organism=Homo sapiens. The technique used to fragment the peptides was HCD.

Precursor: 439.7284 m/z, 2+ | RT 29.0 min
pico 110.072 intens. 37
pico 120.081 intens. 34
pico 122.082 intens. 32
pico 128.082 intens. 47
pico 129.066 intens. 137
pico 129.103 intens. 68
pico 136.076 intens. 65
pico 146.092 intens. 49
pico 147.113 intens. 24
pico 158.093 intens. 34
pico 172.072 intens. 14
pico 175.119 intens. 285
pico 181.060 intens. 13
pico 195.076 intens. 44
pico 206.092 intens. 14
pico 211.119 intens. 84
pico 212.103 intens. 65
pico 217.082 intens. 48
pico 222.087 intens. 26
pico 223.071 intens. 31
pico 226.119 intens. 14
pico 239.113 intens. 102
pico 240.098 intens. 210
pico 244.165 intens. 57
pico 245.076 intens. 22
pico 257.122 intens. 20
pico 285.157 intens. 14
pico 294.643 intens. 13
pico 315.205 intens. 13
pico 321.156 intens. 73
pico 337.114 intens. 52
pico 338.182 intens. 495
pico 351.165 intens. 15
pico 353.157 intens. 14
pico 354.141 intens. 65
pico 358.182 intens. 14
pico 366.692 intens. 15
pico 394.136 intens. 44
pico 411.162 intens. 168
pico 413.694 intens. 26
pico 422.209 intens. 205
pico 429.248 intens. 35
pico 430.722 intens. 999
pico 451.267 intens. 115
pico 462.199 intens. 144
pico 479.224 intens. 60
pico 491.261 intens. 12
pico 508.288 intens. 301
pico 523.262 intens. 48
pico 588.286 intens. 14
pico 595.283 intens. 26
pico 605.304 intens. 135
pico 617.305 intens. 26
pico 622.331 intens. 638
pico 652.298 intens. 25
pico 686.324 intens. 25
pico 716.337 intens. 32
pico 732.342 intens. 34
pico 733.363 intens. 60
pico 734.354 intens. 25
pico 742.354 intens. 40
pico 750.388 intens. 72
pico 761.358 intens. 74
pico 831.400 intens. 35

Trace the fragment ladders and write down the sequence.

Precursor m/z 439.7284, charge 2+, neutral mass 877.442 Da.

y series, reading in from the C-terminus, initial value water plus a proton (19.018):
y1 175.119: +156.101 = R
y2 338.182: +163.063 = Y
y3 451.267: +113.085 = L/I
y4 508.288: +57.021 = G
y5 622.331: +114.043 = N
y6 750.388: +128.057 = Q
Delta (MH+ - last y): 128.06 = Q

Assigned peptide QQNGLYR, theoretical mass 877.441 Da. The masses do not tell L from I, so that choice is not read from the ladders.

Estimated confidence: very high
Peak labels:
Y immonium: 136.076
y1-NH3: 158.093
internal NG: 172.072
y1: 175.119
b2-H2O: 239.113
b2-NH3: 240.098
b2: 257.122
internal NGL: 285.157
y2-NH3: 321.156
y2: 338.182
b3-H2O: 353.157
b3-NH3: 354.141
b4-NH3: 411.162
p-H2O++: 430.722
y3: 451.267
y4-NH3: 491.261
y4: 508.288
b5-H2O: 523.262
y5-NH3: 605.304
y5: 622.331
b6-H2O: 686.324
y6-NH3: 733.363
y6: 750.388